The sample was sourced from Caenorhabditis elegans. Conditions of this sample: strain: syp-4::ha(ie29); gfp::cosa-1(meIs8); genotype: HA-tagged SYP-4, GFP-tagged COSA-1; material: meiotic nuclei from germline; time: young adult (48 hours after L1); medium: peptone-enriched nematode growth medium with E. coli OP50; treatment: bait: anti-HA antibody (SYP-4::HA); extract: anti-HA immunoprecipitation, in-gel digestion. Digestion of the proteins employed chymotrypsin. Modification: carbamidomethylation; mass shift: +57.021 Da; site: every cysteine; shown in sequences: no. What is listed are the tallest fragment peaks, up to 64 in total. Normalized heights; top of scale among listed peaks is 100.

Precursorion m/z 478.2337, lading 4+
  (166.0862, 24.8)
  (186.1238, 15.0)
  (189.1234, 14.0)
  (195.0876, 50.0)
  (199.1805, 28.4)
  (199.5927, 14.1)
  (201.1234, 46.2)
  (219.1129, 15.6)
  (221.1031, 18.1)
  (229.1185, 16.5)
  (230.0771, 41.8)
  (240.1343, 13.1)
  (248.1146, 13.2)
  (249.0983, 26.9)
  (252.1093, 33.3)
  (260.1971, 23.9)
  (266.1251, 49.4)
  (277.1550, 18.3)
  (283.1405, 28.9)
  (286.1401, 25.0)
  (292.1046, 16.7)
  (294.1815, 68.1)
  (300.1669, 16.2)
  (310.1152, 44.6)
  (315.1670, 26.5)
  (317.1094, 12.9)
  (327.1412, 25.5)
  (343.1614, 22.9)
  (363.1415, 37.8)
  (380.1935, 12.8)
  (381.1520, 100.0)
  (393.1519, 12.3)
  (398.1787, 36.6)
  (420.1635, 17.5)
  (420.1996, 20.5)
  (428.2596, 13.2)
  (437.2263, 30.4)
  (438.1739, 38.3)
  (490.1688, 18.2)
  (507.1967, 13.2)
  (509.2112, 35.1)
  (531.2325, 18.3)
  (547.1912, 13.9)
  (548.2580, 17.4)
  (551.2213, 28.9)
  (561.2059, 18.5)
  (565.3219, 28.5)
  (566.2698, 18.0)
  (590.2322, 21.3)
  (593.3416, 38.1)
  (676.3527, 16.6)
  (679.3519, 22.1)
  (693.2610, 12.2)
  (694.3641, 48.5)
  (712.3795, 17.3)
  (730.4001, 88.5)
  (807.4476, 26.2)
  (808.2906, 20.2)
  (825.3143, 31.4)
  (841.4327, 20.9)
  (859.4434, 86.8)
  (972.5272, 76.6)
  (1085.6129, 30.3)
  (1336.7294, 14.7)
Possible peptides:
* AGHDQSGGDLIEHNGKKF, probability 0.99
Modifications: none
Molecular formula: C81H124N26O28
Monoisotopic mass: 1908.9078 Da
Error: -1.1 ppm
Share of listed intensity explained: 63%
Organism: Caenorhabditis elegans
Measured neutral mass: 1908.906 Da
Residues whose order the peaks leave open: A1-H3, S6-D9, N14-K16
Fragment assignments: {"166.0862": "y1 +F", "294.1815": "y2 +K", "593.3416": "y5 +NGK", "730.4001": "y6 +H", "859.4434": "y7 +E", "972.5272": "y8 +I", "1085.6129": "y9 +L", "266.1251": "b3 +AGH", "381.1520": "b4 +D", "509.2112": "b5 +Q", "825.3143": "b9", "277.1550": "y2-NH3", "841.4327": "y7-H2O", "248.1146": "b3-H2O", "363.1415": "b4-H2O", "693.2610": "b8-NH3", "808.2906": "b9-NH3", "186.1238": "int(GK)", "195.0876": "int(GH)", "201.1234": "int(DL-CO)", "229.1185": "int(DL)", "230.0771": "int(GGD)", "252.1093": "int(HN)", "286.1401": "int(GDL)", "300.1669": "int(NGK)", "310.1152": "int(GHD)", "317.1094": "int(SGGD)", "343.1614": "int(GGDL)", "380.1935": "int(IEH)", "428.2596": "int(NGKK)", "437.2263": "int(HNGK)", "438.1739": "int(GHDQ)"}